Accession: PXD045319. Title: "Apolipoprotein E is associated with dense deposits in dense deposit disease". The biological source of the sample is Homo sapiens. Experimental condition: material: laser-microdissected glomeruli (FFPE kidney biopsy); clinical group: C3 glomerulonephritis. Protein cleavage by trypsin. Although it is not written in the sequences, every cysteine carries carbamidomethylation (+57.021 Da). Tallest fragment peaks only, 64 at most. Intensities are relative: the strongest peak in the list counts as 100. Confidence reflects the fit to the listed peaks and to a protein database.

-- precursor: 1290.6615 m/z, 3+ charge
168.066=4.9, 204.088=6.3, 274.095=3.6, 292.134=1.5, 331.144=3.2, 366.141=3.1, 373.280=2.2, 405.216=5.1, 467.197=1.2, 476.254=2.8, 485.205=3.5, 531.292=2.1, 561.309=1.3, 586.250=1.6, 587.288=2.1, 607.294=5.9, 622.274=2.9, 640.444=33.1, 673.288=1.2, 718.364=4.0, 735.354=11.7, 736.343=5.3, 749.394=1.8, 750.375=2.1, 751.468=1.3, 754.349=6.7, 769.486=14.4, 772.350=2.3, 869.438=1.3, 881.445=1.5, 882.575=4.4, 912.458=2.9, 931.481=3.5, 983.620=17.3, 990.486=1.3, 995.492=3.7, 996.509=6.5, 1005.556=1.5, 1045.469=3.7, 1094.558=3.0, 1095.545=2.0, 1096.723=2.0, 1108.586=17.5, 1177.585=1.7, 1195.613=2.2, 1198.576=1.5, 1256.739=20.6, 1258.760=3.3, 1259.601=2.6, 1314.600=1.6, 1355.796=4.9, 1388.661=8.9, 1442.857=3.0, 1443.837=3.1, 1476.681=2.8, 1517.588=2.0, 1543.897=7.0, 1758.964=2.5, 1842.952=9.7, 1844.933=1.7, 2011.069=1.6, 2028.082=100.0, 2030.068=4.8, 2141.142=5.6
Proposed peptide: IYQAMQPVYTSGIYNIPGDSQTSVCITIEPGLLLK
ID confidence: 0.99
Molecular formula: C174H277N41O54S2; Bonds covered: 15 of 34; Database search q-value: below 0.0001; Neutral mass: 3868.963 Da; Residues whose order the peaks leave open: I1-Q3, P7-V8, Y9-I16, P17-D19, S20-Q21, T22-S23, C25-I26, P30-L32, L33-K35
Assigned peaks: int QAM 331.144, y3 373.280, b3 405.216, b4 476.254, int PGDSQ 485.205, int PGDSQT 586.250, b5 607.294, y6 640.444, b6 735.354, y7-H2O 751.468, y7 769.486, y8 882.575, b8 931.481, y9 983.620, b10-H2O 1177.585, y11 1256.739, y12 1355.796, y14 1543.897, y16 1758.964, y19-NH3 2011.069, y19 2028.082